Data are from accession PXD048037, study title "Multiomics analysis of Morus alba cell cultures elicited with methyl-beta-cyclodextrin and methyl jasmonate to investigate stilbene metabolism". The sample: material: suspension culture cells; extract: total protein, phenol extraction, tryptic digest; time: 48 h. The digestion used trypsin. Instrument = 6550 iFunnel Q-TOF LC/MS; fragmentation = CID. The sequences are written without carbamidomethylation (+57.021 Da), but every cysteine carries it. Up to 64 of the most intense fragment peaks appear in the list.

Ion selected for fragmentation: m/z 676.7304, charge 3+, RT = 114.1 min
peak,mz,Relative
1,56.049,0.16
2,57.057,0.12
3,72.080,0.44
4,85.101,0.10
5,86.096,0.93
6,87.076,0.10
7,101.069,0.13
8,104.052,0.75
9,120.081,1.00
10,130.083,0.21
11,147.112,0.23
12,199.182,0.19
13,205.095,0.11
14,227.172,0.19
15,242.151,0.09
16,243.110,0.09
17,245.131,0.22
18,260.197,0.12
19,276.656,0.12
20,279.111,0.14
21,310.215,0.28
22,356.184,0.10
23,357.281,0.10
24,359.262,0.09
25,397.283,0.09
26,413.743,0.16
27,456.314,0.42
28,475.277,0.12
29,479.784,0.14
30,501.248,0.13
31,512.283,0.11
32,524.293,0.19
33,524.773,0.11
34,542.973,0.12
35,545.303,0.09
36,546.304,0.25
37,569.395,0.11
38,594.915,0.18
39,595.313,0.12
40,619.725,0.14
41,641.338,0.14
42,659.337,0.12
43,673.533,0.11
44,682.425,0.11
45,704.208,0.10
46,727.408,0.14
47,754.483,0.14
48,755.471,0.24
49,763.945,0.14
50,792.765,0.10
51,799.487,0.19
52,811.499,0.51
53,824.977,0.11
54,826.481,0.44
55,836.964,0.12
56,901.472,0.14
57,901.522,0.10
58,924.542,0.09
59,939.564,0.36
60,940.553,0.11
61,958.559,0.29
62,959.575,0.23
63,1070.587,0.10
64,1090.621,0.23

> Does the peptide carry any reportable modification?
The answer is no.

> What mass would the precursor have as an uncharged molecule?
Neutral mass: 2027.169 Da; formula: (m/z − 1.00728) × 3.

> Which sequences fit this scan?
ILLQMGAVLMFGGQLPVIK, 0.99

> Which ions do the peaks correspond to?
72.080 [imm. V] | 86.096 [imm. L/I] | 101.069 [imm. Q] | 104.052 [imm. M] | 120.081 [imm. F] | 130.083 [y1-NH3] | 147.112 [y1] | 199.182 [a2] | 205.095 [internal FG] | 227.172 [b2] | 245.131 [internal LM] | 260.197 [y2] | 359.262 [y3] | 456.314 [y4] | 479.784 [y9++] | 545.303 [y10++] | 569.395 [y5] | 727.408 [b7] | 754.483 [y7] | 811.499 [y8] | 826.481 [b8] | 939.564 [b9] | 958.559 [y9] | 1070.587 [b10]

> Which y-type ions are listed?
y1, y2, y3, y4, y5, y7, y8, y9 and y10.

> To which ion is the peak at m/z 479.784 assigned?
m/z 479.784 is labelled y9++, which refers to the last 9 residues (FGGQLPVIK), charge 2+.

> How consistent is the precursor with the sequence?
The theoretical m/z is 676.7298, which gives an error of +0.9 ppm.